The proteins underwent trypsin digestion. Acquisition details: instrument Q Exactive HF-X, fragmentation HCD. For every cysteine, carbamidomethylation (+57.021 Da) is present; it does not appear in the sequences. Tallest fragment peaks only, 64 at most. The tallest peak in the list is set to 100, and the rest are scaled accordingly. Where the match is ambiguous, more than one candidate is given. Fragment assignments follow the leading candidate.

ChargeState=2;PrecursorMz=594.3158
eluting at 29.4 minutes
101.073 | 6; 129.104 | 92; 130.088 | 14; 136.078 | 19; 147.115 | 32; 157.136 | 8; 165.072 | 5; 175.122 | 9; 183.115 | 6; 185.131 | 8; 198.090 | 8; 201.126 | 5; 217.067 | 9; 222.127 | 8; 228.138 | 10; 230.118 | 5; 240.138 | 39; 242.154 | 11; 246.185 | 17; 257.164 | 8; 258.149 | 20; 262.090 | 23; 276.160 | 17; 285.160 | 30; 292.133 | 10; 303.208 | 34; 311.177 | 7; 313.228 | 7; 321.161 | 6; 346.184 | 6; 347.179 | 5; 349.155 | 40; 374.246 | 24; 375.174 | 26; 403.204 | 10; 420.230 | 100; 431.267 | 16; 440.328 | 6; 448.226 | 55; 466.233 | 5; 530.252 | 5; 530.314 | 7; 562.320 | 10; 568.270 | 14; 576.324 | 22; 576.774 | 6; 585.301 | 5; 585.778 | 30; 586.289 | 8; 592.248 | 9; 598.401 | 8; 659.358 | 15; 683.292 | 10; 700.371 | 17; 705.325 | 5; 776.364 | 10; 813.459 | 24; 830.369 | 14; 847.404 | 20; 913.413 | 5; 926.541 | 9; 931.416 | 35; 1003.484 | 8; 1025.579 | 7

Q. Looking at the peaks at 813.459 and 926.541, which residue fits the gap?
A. They sit 113.082 apart, and that matches leucine or isoleucine (L/I) (residue mass 113.084).

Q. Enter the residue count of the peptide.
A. Residue count: 10.

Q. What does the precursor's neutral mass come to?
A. The value is 1186.617 Da, the product of (m/z − 1.00728) and 2.

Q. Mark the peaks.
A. 147.115 [y(1)], 276.160 [y(2)], 700.371 [y(6)], 813.459 [y(7)], 926.541 [y(8)], 262.090 [b(2)], 375.174 [b(3)], 129.104 [y(1)-H2O], 130.088 [y(1)-NH3], 258.149 [y(2)-H2O], 198.090 [b(2)-CH4SO], 311.177 [b(3)-CH4SO], 448.226 [b(8)-NH3++], 347.179 [a(3)], 562.320 [precursor-CH4SO++]

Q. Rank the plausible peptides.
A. M[+15.9949]NIISHTVEK
Probability: 99%
Apparently also in the isolation window: EKTFDYEEK, 2+, precursor 594.78. Ions: 568.270 [y(4)], 830.369 [y(6)], 913.413 [b(7)], 931.416 [y(7)]